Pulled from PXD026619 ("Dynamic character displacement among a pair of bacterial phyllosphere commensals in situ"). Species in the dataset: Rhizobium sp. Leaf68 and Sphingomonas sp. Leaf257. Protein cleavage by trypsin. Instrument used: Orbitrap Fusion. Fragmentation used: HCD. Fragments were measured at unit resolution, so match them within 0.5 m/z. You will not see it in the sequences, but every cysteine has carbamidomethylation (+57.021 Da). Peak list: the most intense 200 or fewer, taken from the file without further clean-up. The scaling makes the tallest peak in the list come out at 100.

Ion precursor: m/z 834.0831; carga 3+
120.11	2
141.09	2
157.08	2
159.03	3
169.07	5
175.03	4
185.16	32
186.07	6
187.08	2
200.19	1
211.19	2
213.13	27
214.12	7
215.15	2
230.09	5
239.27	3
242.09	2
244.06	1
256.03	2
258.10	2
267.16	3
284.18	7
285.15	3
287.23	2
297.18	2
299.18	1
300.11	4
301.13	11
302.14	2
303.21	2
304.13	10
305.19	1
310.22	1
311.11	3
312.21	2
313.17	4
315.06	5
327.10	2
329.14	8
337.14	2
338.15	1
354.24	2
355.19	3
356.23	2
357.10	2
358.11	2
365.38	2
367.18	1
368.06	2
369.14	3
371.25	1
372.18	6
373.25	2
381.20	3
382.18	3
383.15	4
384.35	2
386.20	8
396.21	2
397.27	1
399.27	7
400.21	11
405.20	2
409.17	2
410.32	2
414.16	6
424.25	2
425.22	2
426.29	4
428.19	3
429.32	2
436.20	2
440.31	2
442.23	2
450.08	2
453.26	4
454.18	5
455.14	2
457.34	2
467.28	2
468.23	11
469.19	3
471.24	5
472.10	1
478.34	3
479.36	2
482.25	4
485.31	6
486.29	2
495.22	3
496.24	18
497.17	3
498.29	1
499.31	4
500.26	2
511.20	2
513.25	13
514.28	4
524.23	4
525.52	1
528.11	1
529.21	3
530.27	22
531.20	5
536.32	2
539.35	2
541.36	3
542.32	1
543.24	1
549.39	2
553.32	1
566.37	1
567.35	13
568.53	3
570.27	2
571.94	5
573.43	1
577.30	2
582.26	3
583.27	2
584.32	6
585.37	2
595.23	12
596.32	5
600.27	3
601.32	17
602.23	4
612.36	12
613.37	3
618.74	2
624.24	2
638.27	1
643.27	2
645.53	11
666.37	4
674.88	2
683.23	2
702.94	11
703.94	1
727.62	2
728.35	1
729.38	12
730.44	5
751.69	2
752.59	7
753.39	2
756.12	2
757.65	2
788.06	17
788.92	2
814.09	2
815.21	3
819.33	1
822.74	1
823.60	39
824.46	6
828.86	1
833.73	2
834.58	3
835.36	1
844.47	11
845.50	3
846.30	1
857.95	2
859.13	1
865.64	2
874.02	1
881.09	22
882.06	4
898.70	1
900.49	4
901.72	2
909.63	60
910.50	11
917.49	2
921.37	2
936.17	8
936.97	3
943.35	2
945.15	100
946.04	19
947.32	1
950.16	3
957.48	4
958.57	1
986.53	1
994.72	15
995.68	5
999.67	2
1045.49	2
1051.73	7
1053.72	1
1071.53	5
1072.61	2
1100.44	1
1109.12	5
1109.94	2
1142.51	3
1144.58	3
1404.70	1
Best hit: VLADNVAGN[Deamidated]AAVDFANIDKAPEER - confident
Modifications: deamidation on N9
Molecular formula: C107H170N30O39
Calculated monoisotopic mass: 2499.2241 Da
Precursor mass error: +1.3 ppm
Share of listed intensity explained: 56%
Bond coverage: 20 of 23
Protein: Elongation factor Tu (tuf, A0A147J9N6)
Residues: 35-58
Measured neutral mass: 2499.227 Da
Fragment ions:
- 945.15: y_18++
- 909.63: y_17++
- 823.60: y_15++
- 185.16: a_2
- 213.13: b_2
- 530.27: y_4
- 881.09: y_16++
- 496.24: b_5-NH3
- 601.32: y_5
- 788.06: y_14++
- 994.72: y_19++
- 513.25: b_5
- 729.38: y_6
- 595.23: b_6-NH3
- 612.36: b_6
- 301.13: y_5++
- 702.94: y_12++
- 645.53: y_11++
- 844.47: y_7
- 304.13: y_2
- 936.17: y_18-H2O++
- 399.27: b_4
- 284.18: b_3
- 596.32: b_6-NH3 isotope
- 1109.12: y_21++
- 1071.53: y_9
- 730.44: y_6 isotope
- 531.20: y_4 isotope
- 175.03: y_1
- 514.28: b_5 isotope
- 666.37: b_7-NH3
- 602.23: y_5 isotope
- 957.48: y_8
- 845.50: y_7 isotope
- 497.17: b_5-NH3 isotope
- 1144.58: y_22++
- 613.37: b_6 isotope
- 381.20: b_4-H2O
- 1142.51: y_10
- 495.22: b_5-H2O
- 157.08: y_1-H2O
- 1072.61: y_9 isotope
- 958.57: y_8 isotope